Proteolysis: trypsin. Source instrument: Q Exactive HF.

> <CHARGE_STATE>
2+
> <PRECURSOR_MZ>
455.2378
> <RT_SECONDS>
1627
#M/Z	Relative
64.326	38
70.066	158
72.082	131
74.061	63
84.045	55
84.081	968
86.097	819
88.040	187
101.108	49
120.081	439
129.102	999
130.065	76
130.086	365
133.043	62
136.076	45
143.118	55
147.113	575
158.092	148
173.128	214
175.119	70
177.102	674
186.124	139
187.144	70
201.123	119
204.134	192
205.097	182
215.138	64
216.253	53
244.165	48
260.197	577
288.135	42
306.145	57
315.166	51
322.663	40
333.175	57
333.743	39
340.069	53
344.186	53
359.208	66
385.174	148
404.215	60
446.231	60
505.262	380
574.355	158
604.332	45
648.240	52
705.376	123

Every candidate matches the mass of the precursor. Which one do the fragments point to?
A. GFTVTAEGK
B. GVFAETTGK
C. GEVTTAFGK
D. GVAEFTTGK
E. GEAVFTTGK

A, namely GFTVTAEGK.

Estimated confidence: 99%
Fragment ions:
mz,ion
147.113,y1
204.134,y2
333.175,y3
404.215,y4
505.262,y5
604.332,y6
705.376,y7
205.097,b2
306.145,b3
129.102,y1-H2O
130.086,y1-NH3
186.124,y2-H2O
315.166,y3-H2O
344.186,y7-H2O(2+)
288.135,b3-H2O
177.102,a2
446.231,prec-H2O(2+)
72.082,imm. V
74.061,imm. T
84.045,imm. E-H2O
84.081,imm. K-NH3
101.108,imm. K
120.081,imm. F